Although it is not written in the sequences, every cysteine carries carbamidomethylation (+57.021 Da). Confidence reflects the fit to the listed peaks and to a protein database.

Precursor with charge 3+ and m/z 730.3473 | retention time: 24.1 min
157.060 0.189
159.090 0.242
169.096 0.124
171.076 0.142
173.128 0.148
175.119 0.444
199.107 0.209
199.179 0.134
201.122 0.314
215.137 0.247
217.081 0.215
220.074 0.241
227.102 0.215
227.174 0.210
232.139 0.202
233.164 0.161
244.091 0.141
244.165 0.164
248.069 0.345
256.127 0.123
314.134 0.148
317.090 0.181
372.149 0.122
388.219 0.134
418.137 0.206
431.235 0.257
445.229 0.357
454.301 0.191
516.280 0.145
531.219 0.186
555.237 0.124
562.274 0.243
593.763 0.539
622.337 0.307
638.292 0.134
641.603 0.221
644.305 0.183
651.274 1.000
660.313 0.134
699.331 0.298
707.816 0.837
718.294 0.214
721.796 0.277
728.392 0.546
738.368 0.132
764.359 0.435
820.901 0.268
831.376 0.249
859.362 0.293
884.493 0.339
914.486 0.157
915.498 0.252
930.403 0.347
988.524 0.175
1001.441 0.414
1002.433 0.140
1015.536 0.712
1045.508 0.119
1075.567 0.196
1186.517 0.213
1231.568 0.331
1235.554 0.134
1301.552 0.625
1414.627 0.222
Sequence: CSSTLLLLN[+0.9840]GQAACHMAQGR, secure, 99%
Modified residues: deamidation on N9
Calculated mass: 2188.0187 Da
Precursor error: +0.6 ppm
Share of listed intensity explained: 51%
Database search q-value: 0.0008
Organism: Canis lupus
Residues the ladder does not order: C1-S2, S3-L5, G10-Q11, A17-Q18
Fragment annotation: 651.27 -> y12++, 707.82 -> y13++, 1301.55 -> y12, 593.76 -> y11++, 175.12 -> y1, 764.36 -> y14++, 1001.44 -> y9, 930.40 -> y8, 248.07 -> b2, 699.33 -> y6, 859.36 -> y7, 820.90 -> y15++, 431.24 -> y4, 215.14 -> internal TL, 562.27 -> y5, 220.07 -> a2, 1414.63 -> y13, 1186.52 -> y11, 227.17 -> internal LL, 418.14 -> b4-H2O, 232.14 -> y2, 531.22 -> b5-H2O, 644.31 -> b6-H2O, 317.09 -> b3-H2O, 199.18 -> internal LL-CO, 372.15 -> internal N[+0.9840]GQA

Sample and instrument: Taxon: Canis lupus lupus. The study tests whether an injectable silk fibroin hydrogel containing magnetic nanohydroxyapatite and/or osteogenic growth peptide promotes osteogenic differentiation of canine periodontal ligament stem cells. Proteomics of cells cultured with the different hydrogel formulations was used to identify the signalling pathways involved. The sample: material: periodontal ligament stem cells. The protease here was trypsin. Spectra from Q Exactive.